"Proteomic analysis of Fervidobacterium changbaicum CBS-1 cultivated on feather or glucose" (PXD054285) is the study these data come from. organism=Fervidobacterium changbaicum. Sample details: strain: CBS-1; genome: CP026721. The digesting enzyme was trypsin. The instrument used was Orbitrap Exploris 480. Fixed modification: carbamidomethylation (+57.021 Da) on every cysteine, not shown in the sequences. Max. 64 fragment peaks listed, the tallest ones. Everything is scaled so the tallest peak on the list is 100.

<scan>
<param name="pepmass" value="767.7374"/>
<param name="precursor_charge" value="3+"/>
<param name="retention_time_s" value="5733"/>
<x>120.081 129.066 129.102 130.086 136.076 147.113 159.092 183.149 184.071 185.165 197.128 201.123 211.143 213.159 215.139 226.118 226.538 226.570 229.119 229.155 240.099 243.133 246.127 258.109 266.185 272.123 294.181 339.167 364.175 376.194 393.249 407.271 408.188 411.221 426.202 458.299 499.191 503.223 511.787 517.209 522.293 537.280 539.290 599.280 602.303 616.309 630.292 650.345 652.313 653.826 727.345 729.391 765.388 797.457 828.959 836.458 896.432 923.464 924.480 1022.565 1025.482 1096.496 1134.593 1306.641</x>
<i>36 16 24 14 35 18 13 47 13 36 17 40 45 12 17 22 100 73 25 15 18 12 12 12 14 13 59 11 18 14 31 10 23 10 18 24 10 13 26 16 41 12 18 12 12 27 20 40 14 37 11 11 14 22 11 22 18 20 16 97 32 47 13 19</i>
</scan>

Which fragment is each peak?
m/z 147.113: y1 +K
m/z 294.181: y2 +F
m/z 797.457: y6
m/z 1022.565: y8 +PQ
m/z 511.787: y8(2+)
m/z 836.458: y14(2+)
m/z 243.133: b2 +EL
m/z 517.209: b4 +NC
m/z 630.292: b5 +I
m/z 727.345: b6 +P
m/z 923.464: b8 +PV
m/z 129.102: y1-18
m/z 130.086: y1-17
m/z 339.167: b3-18
m/z 499.191: b4-18
m/z 215.139: a2
m/z 393.249: PPVV internal
m/z 503.223: PQYN internal
m/z 522.293: PPVVE internal
m/z 616.309: PQYNL internal
m/z 729.391: PQYNLI internal
m/z 120.081: immonium F
m/z 136.076: immonium Y

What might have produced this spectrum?
1. ELNCIPPVVEQPQYNLIFK 99%

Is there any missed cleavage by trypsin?
None were missed.